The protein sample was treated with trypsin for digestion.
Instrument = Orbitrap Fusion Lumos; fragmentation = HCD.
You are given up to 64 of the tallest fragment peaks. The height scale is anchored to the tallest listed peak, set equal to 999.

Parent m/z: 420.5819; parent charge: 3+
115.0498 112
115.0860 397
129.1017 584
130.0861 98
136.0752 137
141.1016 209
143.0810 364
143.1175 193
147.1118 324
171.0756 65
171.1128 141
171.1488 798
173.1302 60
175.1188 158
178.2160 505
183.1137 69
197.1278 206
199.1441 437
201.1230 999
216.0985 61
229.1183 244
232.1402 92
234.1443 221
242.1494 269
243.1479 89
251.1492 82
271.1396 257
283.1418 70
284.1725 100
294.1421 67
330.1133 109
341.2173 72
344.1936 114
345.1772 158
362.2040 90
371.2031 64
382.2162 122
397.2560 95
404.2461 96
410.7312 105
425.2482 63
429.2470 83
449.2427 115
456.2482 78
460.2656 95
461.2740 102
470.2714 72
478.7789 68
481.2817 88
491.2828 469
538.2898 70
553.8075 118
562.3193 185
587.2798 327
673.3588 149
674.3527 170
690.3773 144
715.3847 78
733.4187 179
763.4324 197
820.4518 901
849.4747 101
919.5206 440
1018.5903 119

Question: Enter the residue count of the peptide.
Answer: It has 12 residues.

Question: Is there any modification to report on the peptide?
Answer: Yes, specifically a diglycine remnant of ubiquitin on K7.

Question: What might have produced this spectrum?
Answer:
1) AAVVVSK(gg)SGSLK 99%

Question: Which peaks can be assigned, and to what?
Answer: 820.45 [y7], 129.10 [y1-H2O], 491.28 [y5], 919.52 [y8], 115.09 [a2], 143.08 [b2], 147.11 [y1], 242.15 [b3], 733.42 [y6], 345.18 [int. SGSL], 1018.59 [y9], 410.73 [y7++], 130.09 [y1-NH3], 404.25 [y4], 460.27 [y8++], 429.25 [int. VSK(gg)], 341.22 [b4]

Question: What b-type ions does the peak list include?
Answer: b2, b3 and b4.